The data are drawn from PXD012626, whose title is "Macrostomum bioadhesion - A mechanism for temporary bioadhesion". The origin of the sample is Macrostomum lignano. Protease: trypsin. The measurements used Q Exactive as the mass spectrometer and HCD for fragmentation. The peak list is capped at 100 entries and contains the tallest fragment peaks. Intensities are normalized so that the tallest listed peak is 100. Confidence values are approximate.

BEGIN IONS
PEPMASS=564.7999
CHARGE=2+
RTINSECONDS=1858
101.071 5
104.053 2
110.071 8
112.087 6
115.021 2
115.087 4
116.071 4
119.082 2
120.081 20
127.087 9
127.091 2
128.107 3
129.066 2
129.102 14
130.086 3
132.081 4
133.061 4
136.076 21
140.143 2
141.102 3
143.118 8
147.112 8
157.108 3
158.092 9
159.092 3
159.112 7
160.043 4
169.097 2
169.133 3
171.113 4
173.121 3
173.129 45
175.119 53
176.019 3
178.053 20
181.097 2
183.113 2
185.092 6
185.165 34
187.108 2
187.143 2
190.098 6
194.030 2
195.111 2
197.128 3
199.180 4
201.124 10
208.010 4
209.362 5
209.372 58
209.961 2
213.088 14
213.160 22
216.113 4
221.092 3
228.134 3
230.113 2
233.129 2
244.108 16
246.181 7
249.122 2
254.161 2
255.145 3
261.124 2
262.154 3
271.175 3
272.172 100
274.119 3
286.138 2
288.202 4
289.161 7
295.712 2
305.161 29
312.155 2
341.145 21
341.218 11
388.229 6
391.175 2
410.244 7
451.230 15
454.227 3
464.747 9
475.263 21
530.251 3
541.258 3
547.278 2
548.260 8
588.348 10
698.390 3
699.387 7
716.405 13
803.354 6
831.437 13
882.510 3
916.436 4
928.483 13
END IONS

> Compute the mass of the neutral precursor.
From (m/z − 1.00728) × 2 we get 1127.585 Da.

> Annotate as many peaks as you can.
y1 +R	175.12
y3 +GG	289.16
y4 +V	388.23
y5 +S	475.26
y6 +L	588.35
y7 +Q	716.41
y8 +D	831.44
y9 +P	928.48
y9++	464.75
b2 +SL	201.12
b5 +PDQ	541.26
y1-H2O	157.11
y1-NH3	158.09
y7-H2O	698.39
b2-H2O	183.11
a2	173.13
PDQ internal	341.15
LPDQ internal	454.23
immonium Q	101.07
immonium R-NH3	112.09

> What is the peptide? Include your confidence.
SLPDQLSVGGR (confidence 90%)

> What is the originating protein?
acetyl-CoA C-acyltransferase (BOX15_Mlig020026g3, A0A267DFU4), residues 192 to 202 (other genes whose proteins hold it: 4).

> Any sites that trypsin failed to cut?
None present.

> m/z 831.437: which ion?
The peak at m/z 831.437 is the ion y8, which here means the last 8 residues (DQLSVGGR), charge 1+.

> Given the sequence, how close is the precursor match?
Theory gives m/z 564.8040; the error is then -7.3 ppm.